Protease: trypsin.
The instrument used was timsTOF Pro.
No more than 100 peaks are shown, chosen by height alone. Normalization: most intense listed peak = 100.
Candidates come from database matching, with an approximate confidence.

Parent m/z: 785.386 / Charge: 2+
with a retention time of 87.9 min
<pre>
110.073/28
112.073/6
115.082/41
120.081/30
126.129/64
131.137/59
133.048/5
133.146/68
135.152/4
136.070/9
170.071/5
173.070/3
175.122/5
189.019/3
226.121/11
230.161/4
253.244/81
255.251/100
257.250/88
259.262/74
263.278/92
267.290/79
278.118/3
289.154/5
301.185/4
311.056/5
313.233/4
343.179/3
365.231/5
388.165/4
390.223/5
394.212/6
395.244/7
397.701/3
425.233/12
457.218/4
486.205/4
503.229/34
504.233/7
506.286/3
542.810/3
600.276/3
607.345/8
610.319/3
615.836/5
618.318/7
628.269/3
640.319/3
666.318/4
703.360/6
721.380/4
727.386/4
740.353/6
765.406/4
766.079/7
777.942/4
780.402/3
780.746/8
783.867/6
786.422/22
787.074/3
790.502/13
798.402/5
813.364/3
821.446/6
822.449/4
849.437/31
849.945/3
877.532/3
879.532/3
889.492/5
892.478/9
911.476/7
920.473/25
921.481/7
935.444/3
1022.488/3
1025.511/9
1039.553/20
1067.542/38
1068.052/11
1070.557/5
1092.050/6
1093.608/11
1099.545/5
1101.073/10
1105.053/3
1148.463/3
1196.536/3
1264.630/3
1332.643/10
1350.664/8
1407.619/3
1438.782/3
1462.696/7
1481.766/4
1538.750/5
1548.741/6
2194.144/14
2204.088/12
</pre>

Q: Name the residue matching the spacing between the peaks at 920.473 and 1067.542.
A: Gap 147.069: phenylalanine (F), residue mass 147.068.

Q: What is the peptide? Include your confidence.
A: (tmtpro)-SNTGGQAFPQC(cam)V
Chance of being right: 0.99
Lower-ranked matches: -

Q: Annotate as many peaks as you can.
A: F immonium (120.081), tag reporter (126.129), tag reporter (131.137), tag reporter (133.146), tag reporter (135.152), y2 (278.118), y3-H2O (388.165), y4-NH3 (486.205), y4 (503.229), y4 isotope (504.233), b2 (506.286), b3 (607.345), b5-H2O (703.360), b5 (721.380), a6 (821.446), a6 isotope (822.449), b6 (849.437), a7 (892.478), b7 (920.473), b7 isotope (921.481), a8 (1039.553), b8 (1067.542)

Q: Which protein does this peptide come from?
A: Elongation factor 2 (EEF2, P09445), residues 802 to 813; it is shared, with other genes numbering 4.